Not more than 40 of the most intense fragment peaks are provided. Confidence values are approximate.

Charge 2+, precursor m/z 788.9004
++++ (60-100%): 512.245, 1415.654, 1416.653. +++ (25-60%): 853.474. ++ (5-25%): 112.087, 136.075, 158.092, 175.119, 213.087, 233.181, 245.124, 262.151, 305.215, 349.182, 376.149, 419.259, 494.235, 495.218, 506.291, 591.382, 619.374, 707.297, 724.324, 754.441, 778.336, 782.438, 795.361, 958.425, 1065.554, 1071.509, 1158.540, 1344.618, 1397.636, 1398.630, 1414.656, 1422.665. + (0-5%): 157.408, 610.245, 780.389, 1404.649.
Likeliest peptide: [+304.2071]-NSLYAPDYSSR (confident)
PTMs: a TMTpro tag on the N-terminus; Formula: C63[13C]7H106N16[15N]2O23; Calculated mass: 1575.7854 Da; Error: +0.6 ppm; Bonds covered: 9 of 10; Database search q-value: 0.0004; Protein match: CBY1-interacting BAR domain-containing protein 1 (CIBAR1, A1XBS5); Residues: 223-233; Taxon: Homo sapiens; Neutral mass: 1575.786 Da; Order not fixed by the main ion series: P6-D7
Peak annotations:
112.087	immonium R-17
136.075	immonium Y
158.092	y1-17
175.119	y1
213.087	internal PD
245.124	y2-17
262.151	y2
305.215	whole tag
349.182	y3
376.149	internal PDY
419.259	b1
494.235	y4-18
495.218	y4-17
506.291	b2
512.245	y4
591.382	a3
610.245	y5-17
619.374	b3
707.297	y6-17
724.324	y6
754.441	a4
778.336	y7-17
780.389	parent-17^2+
782.438	b4
795.361	y7
853.474	b5
958.425	y8
1065.554	b7
1071.509	y9
1158.540	y10

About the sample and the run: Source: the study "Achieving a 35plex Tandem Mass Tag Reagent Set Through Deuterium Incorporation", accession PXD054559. The sample was sourced from Homo sapiens. Experimental condition: material: cells. Cleavage enzyme: trypsin. The technique used to fragment the peptides was HCD.